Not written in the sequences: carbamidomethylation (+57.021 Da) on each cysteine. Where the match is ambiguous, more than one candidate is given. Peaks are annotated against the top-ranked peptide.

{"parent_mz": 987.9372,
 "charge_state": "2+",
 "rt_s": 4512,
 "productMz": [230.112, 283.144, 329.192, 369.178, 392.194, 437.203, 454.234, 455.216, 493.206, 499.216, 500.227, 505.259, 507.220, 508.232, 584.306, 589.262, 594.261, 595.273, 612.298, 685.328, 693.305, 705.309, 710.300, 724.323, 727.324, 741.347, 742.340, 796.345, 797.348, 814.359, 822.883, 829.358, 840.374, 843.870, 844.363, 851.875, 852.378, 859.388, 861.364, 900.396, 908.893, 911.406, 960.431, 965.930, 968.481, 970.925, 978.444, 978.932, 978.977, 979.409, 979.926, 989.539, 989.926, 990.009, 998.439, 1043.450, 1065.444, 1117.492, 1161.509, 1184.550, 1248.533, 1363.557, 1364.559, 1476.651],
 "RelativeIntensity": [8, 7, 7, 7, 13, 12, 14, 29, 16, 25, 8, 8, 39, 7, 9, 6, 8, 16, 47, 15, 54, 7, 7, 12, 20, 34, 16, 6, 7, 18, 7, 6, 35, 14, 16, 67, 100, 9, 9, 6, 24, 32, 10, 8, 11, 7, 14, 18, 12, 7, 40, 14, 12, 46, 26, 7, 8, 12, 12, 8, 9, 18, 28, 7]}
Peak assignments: y14++ M+1 (852.378), y14++ (851.875), y5 (693.305), b6 (612.298), y4 (507.220), y6 (840.374), y7 (911.406), internal-PEID (455.216), y11 M+1 (1364.559), y8 (998.439), b5 (499.216), y15++ (908.893), b7 (727.324), b8 (814.359), y11 (1363.557), p-H2O++ (978.932), b6-NH3 (595.273), y3 (392.194), y9 (1161.509), b11-H2O (1117.492), a6 (584.306), y10 (1248.533), b7-NH3 (710.300), p-NH3++ (979.409), y12 (1476.651), internal-PEIDSY (705.309), b8-H2O M+1 (797.348), b8-H2O (796.345), y15-NH3++ (900.396)
Proposed peptide: GTNPEIDSYSAFWDNMK
Match probability: 99%
Modified residues: none
Chemical formula: C87H123N21O30S
Theoretical neutral mass: 1973.8465 Da
Matched intensity: 61%
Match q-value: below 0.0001
Precursor neutral mass: 1973.860 Da
Order taken from the database: G1-T2, P4-E5, N15-K17

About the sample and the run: The sample material stems from Adineta vaga. Recorded for this sample: material: whole animal soluble protein extract. Protease for the digest: trypsin. Recorded on timsTOF Pro.